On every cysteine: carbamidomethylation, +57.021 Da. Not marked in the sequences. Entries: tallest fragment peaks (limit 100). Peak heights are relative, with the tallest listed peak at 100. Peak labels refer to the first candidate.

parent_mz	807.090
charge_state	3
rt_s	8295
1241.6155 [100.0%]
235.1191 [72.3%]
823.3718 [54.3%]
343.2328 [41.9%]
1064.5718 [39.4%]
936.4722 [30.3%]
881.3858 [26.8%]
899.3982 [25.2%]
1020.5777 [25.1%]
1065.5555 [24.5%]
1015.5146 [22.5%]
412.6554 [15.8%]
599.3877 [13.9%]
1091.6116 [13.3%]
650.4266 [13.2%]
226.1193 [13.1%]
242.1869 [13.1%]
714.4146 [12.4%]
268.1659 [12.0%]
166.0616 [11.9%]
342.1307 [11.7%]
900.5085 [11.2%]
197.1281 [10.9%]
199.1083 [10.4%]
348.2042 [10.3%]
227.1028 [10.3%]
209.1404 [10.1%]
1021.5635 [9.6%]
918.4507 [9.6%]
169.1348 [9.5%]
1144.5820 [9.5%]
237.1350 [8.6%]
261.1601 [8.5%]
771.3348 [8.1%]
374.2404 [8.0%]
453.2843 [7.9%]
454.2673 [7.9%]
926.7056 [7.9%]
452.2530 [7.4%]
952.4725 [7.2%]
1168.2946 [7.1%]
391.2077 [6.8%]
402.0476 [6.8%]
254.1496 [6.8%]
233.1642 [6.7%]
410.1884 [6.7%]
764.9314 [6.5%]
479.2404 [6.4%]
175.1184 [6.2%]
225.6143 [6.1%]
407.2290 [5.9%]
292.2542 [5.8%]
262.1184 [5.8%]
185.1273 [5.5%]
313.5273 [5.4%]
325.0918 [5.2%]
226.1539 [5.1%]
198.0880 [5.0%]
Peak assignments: 343.2328 (y3 +PVK); 599.3877 (y5 +KQ); 714.4146 (y6 +D); 900.5085 (y7 +W); 1015.5146 (y8 +D); 1144.5820 (y9 +E); 1241.6155 (y10 +P); 242.1869 (b2 +IK); 1064.5718 (b9); 453.2843 (y4-H2O); 454.2673 (y4-NH3); 342.1307 (internal PED); 348.2042 (internal PHL); 479.2404 (internal PHLM); 771.3348 (internal PEDWDK)
Possible identities: {"IKPHLMSQELPEDWDKQPVK at M+1": "90%"}
Chemical formula: C109H172N28O32S
Monoisotopic mass: 2417.2413 Da
Bonds covered: 9 of 19
Species: Homo sapiens
Precursor neutral mass: 2418.248 Da (M+1 peak)
Stretches of unproven order: I1-K2, P3-E9, K16-Q17, P18-K20

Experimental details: Organism(s): Homo sapiens. Conditions of this sample: material: eutopic endometrial stromal cells; method: SILAC spike-in standard, Q Exactive LC-MS/MS. Digest: trypsin. Fragmentation by HCD.